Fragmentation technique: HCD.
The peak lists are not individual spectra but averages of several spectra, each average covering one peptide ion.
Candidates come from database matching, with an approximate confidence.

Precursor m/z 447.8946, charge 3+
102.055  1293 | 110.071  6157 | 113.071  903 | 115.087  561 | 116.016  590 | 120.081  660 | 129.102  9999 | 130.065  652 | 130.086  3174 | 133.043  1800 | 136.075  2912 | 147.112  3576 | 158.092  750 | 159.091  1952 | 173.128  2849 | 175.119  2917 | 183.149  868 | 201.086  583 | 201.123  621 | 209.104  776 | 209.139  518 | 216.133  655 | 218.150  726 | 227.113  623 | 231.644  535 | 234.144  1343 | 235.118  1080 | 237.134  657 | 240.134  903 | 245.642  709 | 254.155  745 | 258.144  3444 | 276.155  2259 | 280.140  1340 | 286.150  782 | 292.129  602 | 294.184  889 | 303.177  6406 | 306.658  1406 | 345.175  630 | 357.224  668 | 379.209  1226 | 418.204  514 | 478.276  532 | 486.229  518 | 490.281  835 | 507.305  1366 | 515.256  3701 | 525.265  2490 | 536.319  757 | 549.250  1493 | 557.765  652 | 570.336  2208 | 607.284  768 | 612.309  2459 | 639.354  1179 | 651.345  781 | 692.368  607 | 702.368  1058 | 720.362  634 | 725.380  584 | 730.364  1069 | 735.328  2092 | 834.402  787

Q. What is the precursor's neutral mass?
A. (m/z − 1.00728) × 3 = 1340.662 Da.

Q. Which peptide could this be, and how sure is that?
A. SLRVNC(cam)PPDQR (confidence 99%)

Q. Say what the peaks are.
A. 133.04 = immonium C(cam) | 158.09 = y1-NH3 | 173.13 = a2 | 175.12 = y1 | 201.12 = b2 | 286.15 = y2-NH3 | 303.18 = y2 | 306.66 = y5^2+ | 357.22 = b3 | 418.20 = y3 | 515.26 = y4 | 570.34 = b5 | 612.31 = y5 | 702.37 = a6 | 730.36 = b6

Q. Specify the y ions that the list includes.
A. y1, y2, y3, y4 and y5.